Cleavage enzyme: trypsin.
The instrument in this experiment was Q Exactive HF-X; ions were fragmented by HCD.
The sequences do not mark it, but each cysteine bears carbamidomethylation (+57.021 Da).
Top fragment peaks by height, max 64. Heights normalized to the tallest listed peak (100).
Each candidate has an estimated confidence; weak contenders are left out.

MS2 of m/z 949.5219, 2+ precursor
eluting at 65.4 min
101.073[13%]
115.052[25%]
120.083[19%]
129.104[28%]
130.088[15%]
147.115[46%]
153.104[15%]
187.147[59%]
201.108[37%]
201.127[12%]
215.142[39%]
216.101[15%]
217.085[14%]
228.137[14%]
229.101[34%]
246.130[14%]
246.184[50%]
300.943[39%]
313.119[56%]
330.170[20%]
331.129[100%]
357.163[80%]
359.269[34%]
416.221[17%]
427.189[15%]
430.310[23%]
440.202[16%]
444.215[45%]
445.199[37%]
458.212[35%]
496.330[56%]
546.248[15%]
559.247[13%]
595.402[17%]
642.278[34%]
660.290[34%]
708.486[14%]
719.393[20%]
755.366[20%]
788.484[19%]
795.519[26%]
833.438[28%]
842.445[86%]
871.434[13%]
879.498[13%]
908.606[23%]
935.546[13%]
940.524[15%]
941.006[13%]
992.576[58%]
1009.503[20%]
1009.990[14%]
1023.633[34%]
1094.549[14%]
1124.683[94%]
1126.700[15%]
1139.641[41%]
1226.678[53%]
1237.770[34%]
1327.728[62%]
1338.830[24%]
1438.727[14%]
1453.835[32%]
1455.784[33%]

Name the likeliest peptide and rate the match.
LTPMQTSFGFNMLAIVK
Assignment confidence: 0.90

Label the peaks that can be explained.
y1 +K 147.115; y2 +V 246.184; y3 +I 359.269; y4 +A 430.310; y7 +NML 788.484; y8 +F 935.546; y9 +G 992.576; y10 +F 1139.641; y11 +S 1226.678; y12 +T 1327.728; y13 +Q 1455.784; y15²⁺ +PM 842.445; b2 +LT 215.142; y1-H2O 129.104; y1-NH3 130.088; y13-H2O²⁺ 719.393; y15-H2O²⁺ 833.438; a2 187.147; precursor-NH3²⁺ 941.006; internal PMQ 357.163; internal TPMQ 458.212; immonium Q 101.073; immonium F 120.083

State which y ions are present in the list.
y1, y2, y3, y4, y7, y8, y9, y10, y11, y12, y13 and y15.